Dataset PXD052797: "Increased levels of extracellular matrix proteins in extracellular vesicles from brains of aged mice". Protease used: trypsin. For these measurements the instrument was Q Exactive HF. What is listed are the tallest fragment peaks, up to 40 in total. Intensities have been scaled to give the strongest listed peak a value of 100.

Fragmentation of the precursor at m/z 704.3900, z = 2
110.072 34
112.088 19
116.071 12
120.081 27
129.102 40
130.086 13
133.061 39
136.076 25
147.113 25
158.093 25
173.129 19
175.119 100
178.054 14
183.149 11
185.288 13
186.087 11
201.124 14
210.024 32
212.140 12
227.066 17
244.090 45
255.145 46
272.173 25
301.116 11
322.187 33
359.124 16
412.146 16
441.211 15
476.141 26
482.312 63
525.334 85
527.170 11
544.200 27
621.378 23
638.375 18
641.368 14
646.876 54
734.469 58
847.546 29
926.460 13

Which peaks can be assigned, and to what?
112.088 (imm R-NH3) | 158.093 (y1-NH3) | 175.119 (y1) | 186.087 (int. NA) | 227.066 (b2-NH3) | 244.090 (b2) | 255.145 (y2-NH3) | 272.173 (y2) | 301.116 (int. DNA) | 359.124 (b3) | 482.312 (y4) | 525.334 (y9++) | 527.170 (b5-NH3) | 544.200 (b5) | 621.378 (y5-NH3) | 646.876 (y11++) | 734.469 (y6-NH3) | 847.546 (y7-NH3) | 926.460 (b8)

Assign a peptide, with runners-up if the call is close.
{"DQDNAIIRPLPR": "very strong"}

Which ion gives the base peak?
m/z 175.119 is assigned as y1, that is, the last residue (R), charge 1+.

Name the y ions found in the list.
y1, y2, y4, y9 and y11.

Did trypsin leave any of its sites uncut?
Missed cleavages: none.